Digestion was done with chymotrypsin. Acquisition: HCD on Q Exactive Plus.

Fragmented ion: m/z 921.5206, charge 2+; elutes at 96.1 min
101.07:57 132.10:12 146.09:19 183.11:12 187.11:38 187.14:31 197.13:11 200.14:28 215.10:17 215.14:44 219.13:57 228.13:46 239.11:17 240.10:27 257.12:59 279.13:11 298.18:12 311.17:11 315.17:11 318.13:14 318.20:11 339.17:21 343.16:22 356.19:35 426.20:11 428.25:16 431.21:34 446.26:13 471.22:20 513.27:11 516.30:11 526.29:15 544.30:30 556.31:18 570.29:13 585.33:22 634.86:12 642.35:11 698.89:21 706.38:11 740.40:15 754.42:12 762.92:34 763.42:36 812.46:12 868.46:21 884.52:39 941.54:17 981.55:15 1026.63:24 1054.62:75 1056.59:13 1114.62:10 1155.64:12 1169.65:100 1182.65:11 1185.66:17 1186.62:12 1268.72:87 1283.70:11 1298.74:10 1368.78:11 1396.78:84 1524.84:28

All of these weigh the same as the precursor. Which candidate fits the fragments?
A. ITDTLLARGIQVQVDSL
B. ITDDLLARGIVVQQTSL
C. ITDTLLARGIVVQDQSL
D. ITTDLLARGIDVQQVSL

ITTDLLARGIDVQQVSL, option D. The b and y ion matches total 12 for A, 4 for B, 12 for C and 22 for D.

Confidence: 0.99
Ion assignments:
mz,ion
1169.65,b11
1268.72,b12
1396.78,b13
1054.62,b10
257.12,int. QQ
101.07,imm(Q)
219.13,y2
228.13,int. VQ
215.14,b2
884.52,b8
187.11,int. VS
763.42,b14^2 isotope
356.19,int. VQQ
431.21,b4
762.92,b14^2
187.14,a2
544.30,b5
200.14,int. VQ-CO
1524.84,b14
1026.63,a10
343.16,int. DVQ
585.33,b11^2
698.89,b13^2
471.22,int. DVQQ
556.31,y5-H2O
1185.66,y11
941.54,b9
215.10,int. DV
428.25,y4-H2O
526.29,b5-H2O
318.13,int. TTD
446.26,y4
298.18,b3-H2O
634.86,b12^2
132.10,y1
812.46,b15^2
318.20,y3
1368.78,a13
197.13,b2-H2O
516.30,a5
315.17,int. QVS
1298.74,y12
1114.62,y10